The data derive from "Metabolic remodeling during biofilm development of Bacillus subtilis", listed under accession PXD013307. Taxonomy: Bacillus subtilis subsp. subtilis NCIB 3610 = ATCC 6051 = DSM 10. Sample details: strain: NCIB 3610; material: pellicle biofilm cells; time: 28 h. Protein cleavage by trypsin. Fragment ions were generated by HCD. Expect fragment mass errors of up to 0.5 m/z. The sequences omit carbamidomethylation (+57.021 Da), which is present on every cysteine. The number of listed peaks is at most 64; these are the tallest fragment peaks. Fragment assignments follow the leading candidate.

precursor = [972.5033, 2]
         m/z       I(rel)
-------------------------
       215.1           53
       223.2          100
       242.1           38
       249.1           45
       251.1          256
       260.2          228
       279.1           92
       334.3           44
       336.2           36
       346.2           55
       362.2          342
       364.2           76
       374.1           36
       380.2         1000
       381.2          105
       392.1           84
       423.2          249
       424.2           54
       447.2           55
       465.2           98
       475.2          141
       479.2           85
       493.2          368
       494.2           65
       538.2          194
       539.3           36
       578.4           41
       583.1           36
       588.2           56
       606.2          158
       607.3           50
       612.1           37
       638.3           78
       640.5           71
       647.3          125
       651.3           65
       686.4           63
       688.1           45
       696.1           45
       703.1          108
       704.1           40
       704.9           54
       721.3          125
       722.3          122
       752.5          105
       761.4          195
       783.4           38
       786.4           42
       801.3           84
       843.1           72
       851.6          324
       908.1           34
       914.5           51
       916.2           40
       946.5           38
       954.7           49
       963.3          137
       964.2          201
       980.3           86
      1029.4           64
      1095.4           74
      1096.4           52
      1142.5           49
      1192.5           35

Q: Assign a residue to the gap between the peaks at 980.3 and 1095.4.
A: For a gap of 115.1, the match is aspartate (D), with residue mass 115.0.

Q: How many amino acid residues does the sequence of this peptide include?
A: The peptide has 16 residues.

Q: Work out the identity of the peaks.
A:
y2+ +LK: 260.2
y3+ +Y: 423.2
y4+ +D: 538.2
y5+ +I: 651.3
y8+ +EEA: 980.3
y9+ +D: 1095.4
y15++: 908.1
b3+ +ELH: 380.2
b4+ +L: 493.2
b5+ +L: 606.2
b6+ +D: 721.3
b11++: 647.3
b13++ +ID: 761.4
y2-H2O+: 242.1
b3-H2O+: 362.2
b4-H2O+: 475.2
b5-H2O+: 588.2
b8-H2O+: 946.5
a2+: 215.1
a4+: 465.2
a5+: 578.4
y14++ or y7+: 851.6
b3+ isotope: 381.2
y3+ isotope: 424.2
b4+ isotope: 494.2
y4+ isotope: 539.3
b5+ isotope: 607.3
y9+ isotope: 1096.4

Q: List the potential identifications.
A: ELHLLDKDEEAIDYLK - 99%

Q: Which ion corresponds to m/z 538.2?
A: m/z 538.2 corresponds to y4+, i.e. the last 4 residues (DYLK), charge 1+.